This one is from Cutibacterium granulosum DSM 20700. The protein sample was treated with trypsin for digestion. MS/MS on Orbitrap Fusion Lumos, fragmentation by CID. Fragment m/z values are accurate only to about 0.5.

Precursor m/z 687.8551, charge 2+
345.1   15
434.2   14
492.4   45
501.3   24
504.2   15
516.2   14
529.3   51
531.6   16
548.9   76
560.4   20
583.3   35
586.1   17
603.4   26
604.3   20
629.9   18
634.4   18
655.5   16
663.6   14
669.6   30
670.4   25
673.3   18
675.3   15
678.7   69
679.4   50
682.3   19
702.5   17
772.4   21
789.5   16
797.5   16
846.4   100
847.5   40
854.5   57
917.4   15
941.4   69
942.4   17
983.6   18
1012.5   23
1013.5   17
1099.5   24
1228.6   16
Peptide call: YDLHGSVSLQQK
ID confidence: 0.99
Mods: none | Formula: C60H95N17O20 | Calculated monoisotopic mass: 1373.6939 Da | Intensity explained: 50% | Protein match: Nuclease SbcCD subunit D (H641_02803, U1GLA4)
Peak assignments: 492.4: y9^2 | 501.3: a4 | 516.2: y4 | 529.3: b4 | 548.9: y10^2 | 586.1: b5 | 603.4: y5 | 673.3: b6 | 678.7: precursor-H2O^2 | 702.5: y6 | 772.4: b7 | 789.5: y7 | 846.4: y8 | 847.5: y8 iso1 | 983.6: y9 | 1228.6: b11